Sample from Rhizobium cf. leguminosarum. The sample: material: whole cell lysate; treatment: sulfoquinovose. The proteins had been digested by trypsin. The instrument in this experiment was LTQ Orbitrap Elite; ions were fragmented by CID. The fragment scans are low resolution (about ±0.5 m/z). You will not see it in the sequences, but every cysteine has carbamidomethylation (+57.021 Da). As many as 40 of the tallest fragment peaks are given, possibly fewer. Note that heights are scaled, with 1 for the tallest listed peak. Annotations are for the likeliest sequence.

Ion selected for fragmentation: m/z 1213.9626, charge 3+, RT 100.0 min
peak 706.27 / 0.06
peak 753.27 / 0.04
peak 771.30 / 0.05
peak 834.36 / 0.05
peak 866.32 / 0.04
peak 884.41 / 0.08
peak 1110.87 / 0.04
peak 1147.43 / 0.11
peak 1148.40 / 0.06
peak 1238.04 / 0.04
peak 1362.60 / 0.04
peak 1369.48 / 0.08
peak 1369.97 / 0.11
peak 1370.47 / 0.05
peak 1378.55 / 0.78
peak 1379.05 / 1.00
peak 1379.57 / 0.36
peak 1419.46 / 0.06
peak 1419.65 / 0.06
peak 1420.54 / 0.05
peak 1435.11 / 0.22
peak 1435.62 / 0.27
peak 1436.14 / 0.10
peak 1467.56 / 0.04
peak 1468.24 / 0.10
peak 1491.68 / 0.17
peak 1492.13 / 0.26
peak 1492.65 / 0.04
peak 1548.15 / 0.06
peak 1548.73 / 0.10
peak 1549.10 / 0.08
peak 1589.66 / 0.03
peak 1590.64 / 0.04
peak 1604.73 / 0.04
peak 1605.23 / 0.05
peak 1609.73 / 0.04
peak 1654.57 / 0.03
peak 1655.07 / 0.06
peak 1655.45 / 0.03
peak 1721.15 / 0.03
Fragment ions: 706.27 y6+ | 753.27 b8-H2O+ | 771.30 b8+ | 834.36 y7+ | 866.32 b9-H2O+ | 884.41 b9+ | 1147.43 y10+ | 1148.40 y10+ isotope | 1238.04 b26-H2O++ | 1362.60 y12+ | 1369.97 y27-H2O++ or y27-NH3++ | 1379.05 y27++ | 1419.65 y13+ | 1420.54 y13+ isotope | 1435.62 y28++ | 1468.24 b30++ | 1492.13 y29++ | 1548.73 y30++ | 1605.23 y31++
Best candidate: AESGSLLLIPTAEGHLGGALYGLGTNPSEQPYITGR
Match confidence: 90%
Alternative assignments: none close
Monoisotopic mass: 3638.8580 Da; Precursor mass error: +2.2 ppm; Share of listed intensity explained: 51%; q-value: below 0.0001; Neutral mass: 3638.866 Da; Residues whose order the peaks leave open: A1-S5, P10-L23, T25-N26, P27-E29, P31-R36